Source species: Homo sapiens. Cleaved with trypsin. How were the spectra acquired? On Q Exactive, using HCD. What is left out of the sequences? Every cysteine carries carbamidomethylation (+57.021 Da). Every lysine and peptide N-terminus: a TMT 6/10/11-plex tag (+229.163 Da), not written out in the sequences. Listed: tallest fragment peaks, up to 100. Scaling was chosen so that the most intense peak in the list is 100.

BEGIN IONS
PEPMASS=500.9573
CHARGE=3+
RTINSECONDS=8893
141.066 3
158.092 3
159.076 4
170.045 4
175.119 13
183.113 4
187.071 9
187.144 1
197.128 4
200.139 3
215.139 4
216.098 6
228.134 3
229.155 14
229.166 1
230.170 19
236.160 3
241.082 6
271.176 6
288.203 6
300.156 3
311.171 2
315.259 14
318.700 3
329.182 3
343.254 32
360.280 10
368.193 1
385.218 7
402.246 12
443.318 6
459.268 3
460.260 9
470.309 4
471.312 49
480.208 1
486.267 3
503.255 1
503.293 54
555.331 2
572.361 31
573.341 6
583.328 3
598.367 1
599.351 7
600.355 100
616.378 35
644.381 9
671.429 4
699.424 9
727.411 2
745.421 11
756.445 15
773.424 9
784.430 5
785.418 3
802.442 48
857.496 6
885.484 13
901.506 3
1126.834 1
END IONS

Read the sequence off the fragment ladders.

The precursor ion at m/z 500.9573 carries charge 3+, so its neutral mass is 1499.850 Da.

In the y series, reading runs from the C-terminus and begins at water plus a proton (19.018):
y1 175.119: +156.101 = R
y2 288.203: +113.084 = L/I
y3 402.246: +114.043 = N
y4 503.293: +101.047 = T
y5 616.378: +113.085 = L/I
y6 745.421: +129.043 = E
y7 802.442: +57.021 = G
y8 901.506: +99.064 = V
From the last y ion to the intact peptide (MH+): 599.35 = an unassigned stretch

From a start of one proton (1.007), the b ions read from the N-terminal end:
b1 343.254: +342.247 = L/I with the terminal +229.16
b2 471.312: +128.058 = Q
b3 600.355: +129.043 = E
b4 699.424: +99.069 = V
b5 756.445: +57.021 = G
b6 885.484: +129.039 = E

IQEVGEITNLR matches; calculated mass 1499.851 Da. Telling L from I takes more than these masses.

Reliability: 99%
Matched peaks:
- b3, 600.355
- y4, 503.293
- b2, 471.312
- y7, 802.442
- y5, 616.378
- b1, 343.254
- a3, 572.361
- whole tag, 230.170
- b5, 756.445
- a1, 315.259
- y1, 175.119
- b6, 885.484
- y3, 402.246
- y6, 745.421
- b4, 699.424
- GE internal, 187.071
- y3-NH3, 385.218
- y5-NH3, 599.351
- TN internal, 216.098
- a6, 857.496
- y2-NH3, 271.176
- y2, 288.203
- a2, 443.318
- y7-H2O, 784.430
- GE-CO internal, 159.076
- a4, 671.429
- IT internal, 215.139
- IT-H2O internal, 197.128
- b3-NH3, 583.328
- y7-NH3, 785.418
- NL-CO internal, 200.139
- y4-NH3, 486.267
- y8, 901.506
- ITN internal, 329.182
- y1-NH3, 158.092
- NL internal, 228.134
- GEI internal, 300.156
- ITN-H2O internal, 311.171
- y6-H2O, 727.411
- IT-CO internal, 187.144
- y5-H2O, 598.367